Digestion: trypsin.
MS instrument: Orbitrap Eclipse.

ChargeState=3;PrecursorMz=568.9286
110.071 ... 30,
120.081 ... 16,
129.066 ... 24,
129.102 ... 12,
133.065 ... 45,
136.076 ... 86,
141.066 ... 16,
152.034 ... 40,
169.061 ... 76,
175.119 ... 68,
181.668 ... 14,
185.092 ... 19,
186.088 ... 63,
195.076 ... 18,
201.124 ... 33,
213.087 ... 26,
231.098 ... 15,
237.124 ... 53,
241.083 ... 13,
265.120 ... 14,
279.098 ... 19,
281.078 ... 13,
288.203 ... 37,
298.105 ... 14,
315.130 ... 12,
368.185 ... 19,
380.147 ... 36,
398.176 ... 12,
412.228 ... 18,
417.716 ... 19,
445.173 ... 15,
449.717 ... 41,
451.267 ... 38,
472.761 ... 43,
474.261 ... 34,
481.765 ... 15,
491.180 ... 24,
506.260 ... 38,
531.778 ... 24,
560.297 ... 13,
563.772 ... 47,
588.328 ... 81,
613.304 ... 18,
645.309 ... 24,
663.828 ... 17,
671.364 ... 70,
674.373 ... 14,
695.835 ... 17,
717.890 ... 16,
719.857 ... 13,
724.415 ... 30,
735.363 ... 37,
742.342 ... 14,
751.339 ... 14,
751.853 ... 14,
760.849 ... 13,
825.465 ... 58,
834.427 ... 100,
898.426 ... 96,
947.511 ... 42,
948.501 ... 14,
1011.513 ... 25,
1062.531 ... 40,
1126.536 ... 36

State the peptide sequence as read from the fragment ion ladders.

Neutral precursor mass: 1703.764 Da, from m/z 568.9286 at charge 3+.

y ladder from the C-terminus, baseline water + proton = 19.018:
y1 175.119: +156.101 = R
y2 288.203: +113.084 = L/I
y3 451.267: +163.064 = Y
y4 588.328: +137.061 = H
y5 735.363: +147.035 = M(+15.99)
y6 898.426: +163.063 = Y
y7 1011.513: +113.087 = L/I
y8 1126.536: +115.023 = D
Spacing between the final y ion and MH+: 578.24 = residues not identified by this step

b ladder (N-terminus first), start = proton (1.007):
b2 186.088: +185.081 = a gap that fits A + N, or G + Q (order open)
b3 315.130: +129.042 = E

From b 315.130, y 1126.536 and the neutral mass: 264.11 = a gap that fits T + Y (order open)

That gives (185.081 Da)E(264.11 Da)DLYM[Oxidation]HYLR; these steps do not settle the rest. L = Leu or Ile.

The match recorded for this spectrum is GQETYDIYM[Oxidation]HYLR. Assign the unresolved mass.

GQ accounts for the 185.081 gap (calc. 185.080).
TY accounts for the 264.11 gap (calc. 264.111).
Total: 1703.761 Da calculated, 1703.764 Da from the precursor.

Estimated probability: 0.99
Explained peaks: {"834.427": "y(6)-CH4SO", "898.426": "y(6)", "136.076": "imm. Y", "588.328": "y(4)", "169.061": "b(2)-NH3", "671.364": "y(5)-CH4SO", "175.119": "y(1)", "186.088": "b(2)", "237.124": "TY-CO internal", "563.772": "y(8)++", "947.511": "y(7)-CH4SO", "449.717": "y(6)++", "451.267": "y(3)", "506.260": "y(7)++", "288.203": "y(2)", "735.363": "y(5)", "1126.536": "y(8)", "380.147": "TYD internal", "474.261": "y(7)-CH4SO++", "110.071": "imm. H", "213.087": "ET-H2O internal", "1011.513": "y(7)", "645.309": "y(9)++", "417.716": "y(6)-CH4SO++", "279.098": "YD internal", "368.185": "y(5)++", "613.304": "y(9)-CH4SO++", "695.835": "y(10)++", "663.828": "y(10)-CH4SO++", "231.098": "ET internal", "298.105": "b(3)-NH3", "265.120": "TY internal", "751.339": "y(11)-H2O++", "315.130": "b(3)"}